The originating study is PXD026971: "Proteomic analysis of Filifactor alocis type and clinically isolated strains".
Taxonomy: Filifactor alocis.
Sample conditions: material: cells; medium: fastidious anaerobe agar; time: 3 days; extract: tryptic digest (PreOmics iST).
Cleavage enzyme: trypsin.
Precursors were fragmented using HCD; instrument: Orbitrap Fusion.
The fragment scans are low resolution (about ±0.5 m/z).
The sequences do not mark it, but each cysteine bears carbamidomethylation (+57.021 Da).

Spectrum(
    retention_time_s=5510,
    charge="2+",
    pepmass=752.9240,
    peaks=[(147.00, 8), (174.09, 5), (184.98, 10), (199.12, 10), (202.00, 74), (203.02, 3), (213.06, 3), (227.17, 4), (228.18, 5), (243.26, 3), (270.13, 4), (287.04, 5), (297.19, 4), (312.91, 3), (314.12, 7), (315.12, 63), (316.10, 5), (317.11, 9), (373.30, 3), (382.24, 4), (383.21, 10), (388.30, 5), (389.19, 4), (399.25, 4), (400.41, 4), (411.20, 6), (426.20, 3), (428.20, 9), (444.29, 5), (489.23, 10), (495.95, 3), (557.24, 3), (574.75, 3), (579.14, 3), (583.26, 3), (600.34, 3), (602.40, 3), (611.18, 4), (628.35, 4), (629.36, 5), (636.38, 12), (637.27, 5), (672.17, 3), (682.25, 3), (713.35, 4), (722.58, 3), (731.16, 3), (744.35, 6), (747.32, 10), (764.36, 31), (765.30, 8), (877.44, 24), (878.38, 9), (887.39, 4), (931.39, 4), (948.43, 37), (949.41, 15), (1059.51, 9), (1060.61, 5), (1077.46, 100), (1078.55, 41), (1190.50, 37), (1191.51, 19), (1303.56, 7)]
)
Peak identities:
ion	m/z
y10	1077.46
b2	202.00
b3	315.12
y10 isotope	1078.55
y11	1190.50
y9	948.43
y7	764.36
y8	877.44
y11 isotope	1191.51
y9 isotope	949.41
y6	636.38
y7-NH3	747.32
b2-NH3	184.98
y7++	383.21
y5	489.23
y3	317.11
y8 isotope	878.38
b4	428.20
y10-H2O	1059.51
y1	147.00
y7 isotope	765.30
b4-NH3	411.20
a2	174.09
a3	287.04
y6 isotope	637.27
y10-H2O isotope	1060.61
y4	388.30
b6	628.35
y9-NH3	931.39
b6-NH3	611.18
a7	713.35
b3-H2O	297.19
b5	557.24
a6	600.34
Best hit: SNLIEAIQFTAGLK, 99%
Modified residues: none
Elemental formula: C68H113N17O21
Error: +2.5 ppm
Share of listed intensity explained: 83%
Bonds covered: 11 of 13
Protein match: Translation elongation factor G (HMPREF0389_01086, D6GQW0)
Stretches of unproven order: S1-N2, G12-L13